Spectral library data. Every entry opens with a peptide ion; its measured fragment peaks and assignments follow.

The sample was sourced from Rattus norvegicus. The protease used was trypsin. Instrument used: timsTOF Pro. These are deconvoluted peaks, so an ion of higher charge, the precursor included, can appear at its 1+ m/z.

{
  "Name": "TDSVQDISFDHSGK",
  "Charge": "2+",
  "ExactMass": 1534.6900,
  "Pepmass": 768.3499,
  "x": [276.116,291.162,305.118,334.724,343.175,375.188,385.172,403.185,420.206,425.232,428.214,478.180,513.227,531.241,565.341,584.293,594.711,604.746,605.820,606.775,613.817,625.755,627.247,639.833,644.320,646.268,651.322,657.291,668.817,690.319,691.314,700.403,700.815,715.310,718.321,719.801,728.884,732.378,736.292,748.867,751.350,759.901,760.095,777.351,779.346,820.419,846.375,890.437,995.196,1005.464,1116.500,1133.521,1134.506,1232.595,1246.527,1319.620,1401.741,1499.692,1517.685,1535.693],
  "i": [1,2,2,1,3,1,6,5,2,1,1,1,2,3,3,1,1,2,1,3,1,1,1,1,1,5,1,2,1,3,4,1,1,2,2,1,1,2,2,1,1,1,1,18,1,1,1,3,1,14,3,7,1,3,1,9,2,2,25,100],
  "annotation": ["a3","","","","","a4","b4-H2O","b4","","","","","b5-H2O","b5","","","","","","","","","","","","b6","","","","y6","","","","","","","","","","","","","","y7","","","b8","y8","","y9","y10-NH3","y10","","y11","","y12","","","","precursor"]
}
Confidence in the match: 99%

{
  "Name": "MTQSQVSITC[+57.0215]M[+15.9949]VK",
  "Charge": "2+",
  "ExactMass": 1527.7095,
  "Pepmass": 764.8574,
  "x": [217.063,237.133,282.109,326.142,343.143,427.193,430.169,445.194,448.184,465.214,478.173,480.188,496.195,508.230,512.219,518.196,541.204,542.276,548.194,553.247,558.243,576.242,590.293,608.307,624.809,631.298,637.808,649.892,650.313,654.290,663.278,665.314,668.338,675.308,690.819,703.379,704.380,704.790,709.298,711.303,719.827,725.322,746.887,755.811,755.882,768.377,790.414,854.409,889.475,942.430,953.479,1017.529,1047.457,1081.534,1168.570,1170.580,1171.566,1278.619,1296.624,1309.581,1330.574,1363.621,1397.679,1511.692],
  "i": [4,8,4,8,19,10,7,9,11,10,4,8,5,5,6,4,6,7,4,8,5,18,4,6,4,5,4,4,4,28,5,8,5,32,10,5,6,4,5,4,4,4,5,7,7,7,12,100,5,7,35,5,9,6,8,7,6,26,17,11,4,4,18,34],
  "annotation": ["","","","","b3-H2O","","b4-H2O","","b4","","","","","","","","","","","y4","","b5","y5-CH4SO","","","","","","","y5","","","","b6","y12-NH3²⁺","y6-CH4SO","","","","","","","","","","","y7-CH4SO","y7","y8-CH4SO","","y8","","","y9","y10","","","y11-H2O","y11","","","","y12",""]
}
Confidence in the match: 99%